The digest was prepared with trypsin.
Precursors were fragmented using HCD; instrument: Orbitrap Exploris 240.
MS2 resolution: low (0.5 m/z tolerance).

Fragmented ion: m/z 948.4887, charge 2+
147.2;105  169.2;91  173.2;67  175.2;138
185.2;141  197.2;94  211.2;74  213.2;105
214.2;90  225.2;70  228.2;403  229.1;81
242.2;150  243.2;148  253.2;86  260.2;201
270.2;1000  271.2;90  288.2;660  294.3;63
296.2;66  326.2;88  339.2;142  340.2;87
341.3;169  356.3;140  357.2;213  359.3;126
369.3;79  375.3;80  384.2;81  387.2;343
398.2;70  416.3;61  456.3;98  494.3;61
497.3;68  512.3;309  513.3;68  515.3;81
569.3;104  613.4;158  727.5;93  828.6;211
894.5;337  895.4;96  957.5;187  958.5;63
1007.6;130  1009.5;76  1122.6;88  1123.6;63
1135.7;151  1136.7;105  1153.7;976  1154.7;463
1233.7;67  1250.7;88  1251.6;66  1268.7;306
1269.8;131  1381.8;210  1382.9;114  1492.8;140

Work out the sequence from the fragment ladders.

Precursor at m/z 948.4887 and 2+, hence neutral mass 1894.963 Da.

y ladder, read from the C-terminal end, beginning with water plus a proton (19.018):
y1 147.2: +128.2 = K/Q
y3 375.3: +228.1 = tentatively D + L/I, or E + V, or M + P, or N + N, order unknown
y4 512.3: +137.0 = H
y5 613.4: +101.1 = T
y6 727.5: +114.1 = N
y7 828.6: +101.1 = T
y8 957.5: +128.9 = E
y10 1153.7: +196.2 = tentatively P + V, order unknown
y11 1268.7: +115.0 = D
y12 1381.8: +113.1 = L/I
Taking the last y ion from MH+ leaves 514.2 = a gap that this step does not resolve

From a start of one proton (1.007), the b ions read from the N-terminal end:
b2 175.2: +174.2 = tentatively A + C, or S + S, order unknown
b3 288.2: +113.0 = L/I
b4 387.2: +99.0 = V
b5 515.3: +128.1 = K/Q

Partial sequence: [174.2]LV(K/Q)LD[196.2]ETNTH[228.1](K/Q). Any L could be I.

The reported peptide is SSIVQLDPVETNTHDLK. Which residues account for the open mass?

The gap of 174.2 is SS, calculated 174.064.
The gap of 196.2 is PV, calculated 196.121.
The gap of 228.1 is DL, calculated 228.111.
Its calculated mass is 1894.964 Da, and the precursor gives 1894.963.

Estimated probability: 99%
Peak assignments:
270.2,b3-H2O
1153.7,y10
288.2,b3
1154.7,y10 M+1
387.2,b4
512.3,y4
1268.7,y11
357.2,y3-H2O
828.6,y7
1381.8,y12
260.2,a3 or y2
957.5,y8
613.4,y5
1135.7,y10-H2O
242.2,y2-H2O
1492.8,y13-NH3
175.2,b2
1269.8,y11 M+1
359.3,a4
1382.9,y12 M+1
147.2,y1
727.5,y6
1250.7,y11-H2O
515.3,b5
375.3,y3
369.3,b4-H2O
513.3,y4 M+1
497.3,b5-H2O
958.5,y8 M+1
494.3,y4-H2O